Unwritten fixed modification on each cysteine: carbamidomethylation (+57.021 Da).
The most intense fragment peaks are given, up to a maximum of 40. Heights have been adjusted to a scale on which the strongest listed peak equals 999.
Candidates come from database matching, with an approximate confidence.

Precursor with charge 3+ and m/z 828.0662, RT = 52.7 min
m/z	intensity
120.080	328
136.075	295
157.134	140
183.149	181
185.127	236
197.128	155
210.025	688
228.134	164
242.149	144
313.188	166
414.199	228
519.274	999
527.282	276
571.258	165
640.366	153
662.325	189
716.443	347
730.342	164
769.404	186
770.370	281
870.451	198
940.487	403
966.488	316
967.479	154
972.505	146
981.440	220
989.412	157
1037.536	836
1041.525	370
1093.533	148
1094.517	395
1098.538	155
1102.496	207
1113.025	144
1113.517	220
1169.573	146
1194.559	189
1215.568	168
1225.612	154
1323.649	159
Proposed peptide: IAQLEEELEEEQGNTELINDR[+10.0083]
Conf.: 0.90
Modifications: a heavy SILAC label on R21; Molecular formula: C96[13C]6H166N24[15N]4O43; Theoretical neutral mass: 2481.1746 Da; Precursor mass error: +0.9 ppm; Backbone bonds with an ion: 9 of 20; Source protein: Myosin-9 (MYH9, P35579); Protein positions: 1731-1751; Protein's organism: Homo sapiens; Measured neutral mass: 2481.177 Da
Fragment annotation:
157.134,a2
185.127,b2
313.188,b3
414.199,y3
527.282,y4
640.366,y5
769.404,y6
870.451,y7
966.488,y8-H2O
967.479,y8-NH3
1041.525,y9
1169.573,y10

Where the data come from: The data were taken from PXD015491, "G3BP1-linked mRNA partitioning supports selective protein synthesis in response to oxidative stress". The sample originates from Homo sapiens. The study asks how the stress granule nucleator G3BP1 partitions mRNAs and proteins under arsenite-induced oxidative stress in prostate cancer PC-3 cells. For proteomics, APEX proximity labelling compared heavy SILAC cells expressing APEX-G3BP1 with light SILAC cells expressing empty APEX vector, with or without arsenite. Biotinylated proteins were pulled down with streptavidin and the light and heavy samples were mixed per run. Sample conditions: strain: PC-3; material: cells; extract: streptavidin pull-down of APEX-biotinylated proteins; silac mix: light empty-vector APEX control and heavy APEX-G3BP1. Protease for the digest: trypsin. Which instrument and fragmentation? Orbitrap Fusion Lumos and HCD.